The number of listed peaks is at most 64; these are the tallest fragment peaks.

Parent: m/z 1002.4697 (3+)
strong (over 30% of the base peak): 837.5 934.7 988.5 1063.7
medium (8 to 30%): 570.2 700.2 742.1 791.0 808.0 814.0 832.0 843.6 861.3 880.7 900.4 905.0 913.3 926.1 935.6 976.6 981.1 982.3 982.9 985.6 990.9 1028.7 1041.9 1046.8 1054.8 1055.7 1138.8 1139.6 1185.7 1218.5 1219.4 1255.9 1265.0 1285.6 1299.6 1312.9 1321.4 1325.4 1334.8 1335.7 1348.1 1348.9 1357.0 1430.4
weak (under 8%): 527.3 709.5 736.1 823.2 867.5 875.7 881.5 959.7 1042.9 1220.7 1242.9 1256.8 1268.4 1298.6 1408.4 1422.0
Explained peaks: 880.7 (y8); 1138.8 (y10); 861.3 (y15^2); 1046.8 (y18^2); 1218.5 (y21^2); 1285.6 (b11); 527.3 (b13^3); 934.7 (b16^2); 1063.7 (b18^2); 709.5 (b18^3); 742.1 (b19^3); 1185.7 (b20^2); 791.0 (b20^3); 1265.0 (b22^2); 1321.4 (b23^2); 1357.0 (b24^2); 905.0 (b24^3); 1430.4 (b25^2); 570.2 (b5 or y10^2); 881.5 (y8 isotope)
Peptide: (carb)-GTRPDTNEEIERHSSDEEPFSALAFK
Est. probability: 0.35
Neutral mass: 3004.387 Da

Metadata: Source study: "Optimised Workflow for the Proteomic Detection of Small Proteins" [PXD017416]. Organism: Bacillus subtilis subsp. subtilis str. 168. Recorded for this sample: strain: 168 trp+; material: cells; extract: Lys-C digest; method: LTQ Orbitrap Elite, CID. Fragmentation = CID. Fragment masses are of low resolution, good to about 0.5 m/z.